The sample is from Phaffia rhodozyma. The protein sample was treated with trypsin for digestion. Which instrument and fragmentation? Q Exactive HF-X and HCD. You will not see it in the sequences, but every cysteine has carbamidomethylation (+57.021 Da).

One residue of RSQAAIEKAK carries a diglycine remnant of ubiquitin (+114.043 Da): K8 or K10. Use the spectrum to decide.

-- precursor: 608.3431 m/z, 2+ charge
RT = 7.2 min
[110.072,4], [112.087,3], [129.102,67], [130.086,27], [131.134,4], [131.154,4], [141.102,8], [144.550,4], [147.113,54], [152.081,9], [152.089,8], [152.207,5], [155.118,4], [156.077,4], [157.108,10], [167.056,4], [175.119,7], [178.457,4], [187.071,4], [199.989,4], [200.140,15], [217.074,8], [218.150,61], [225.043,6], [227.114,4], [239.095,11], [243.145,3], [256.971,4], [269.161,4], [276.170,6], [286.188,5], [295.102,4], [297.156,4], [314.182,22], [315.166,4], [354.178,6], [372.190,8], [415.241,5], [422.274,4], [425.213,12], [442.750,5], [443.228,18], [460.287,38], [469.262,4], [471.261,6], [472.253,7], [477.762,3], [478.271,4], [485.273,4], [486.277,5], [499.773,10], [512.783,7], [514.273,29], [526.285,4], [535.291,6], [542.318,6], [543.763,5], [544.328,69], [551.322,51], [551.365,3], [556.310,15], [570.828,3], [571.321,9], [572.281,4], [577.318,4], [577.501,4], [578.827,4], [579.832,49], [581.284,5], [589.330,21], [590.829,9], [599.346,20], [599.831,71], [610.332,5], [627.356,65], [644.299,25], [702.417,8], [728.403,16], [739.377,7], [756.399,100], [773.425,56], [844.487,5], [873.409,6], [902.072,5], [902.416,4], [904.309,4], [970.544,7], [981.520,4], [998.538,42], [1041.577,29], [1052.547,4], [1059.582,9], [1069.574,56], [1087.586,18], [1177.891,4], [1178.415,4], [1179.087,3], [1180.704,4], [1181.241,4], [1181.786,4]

The position is K8, as in RSQAAIEK[+114.0429]AK. For y1 at 147.113, y2 at 218.150 and b9 at 1069.574, K8 gives a match and placement on K10 gives none.

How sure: 0.99
Ions assigned: 112.087 = imm R-NH3, 129.102 = y1-H2O, 130.086 = y1-NH3, 147.113 = y1, 200.140 = y2-H2O, 218.150 = y2, 227.114 = b2-NH3, 314.182 = b6++, 354.178 = int. EK[+114.0429]-H2O, 372.190 = int. EK[+114.0429], 425.213 = int. EK[+114.0429]A-H2O, 443.228 = int. EK[+114.0429]A, 460.287 = y3, 485.273 = int. IEK[+114.0429], 486.277 = a5, 499.773 = b8++, 514.273 = b5, 526.285 = b9-H2O++, 535.291 = b9++, 556.310 = int. AIEK[+114.0429], 571.321 = y4-H2O, 589.330 = y4, 599.831 = parent-NH3++, 610.332 = b6-NH3, 627.356 = b6, 702.417 = y5, 728.403 = a7, 739.377 = b7-NH3, 756.399 = b7, 844.487 = y7, 970.544 = a8, 981.520 = b8-NH3, 998.538 = b8, 1041.577 = y9-H2O, 1052.547 = b9-NH3, 1059.582 = y9, 1069.574 = b9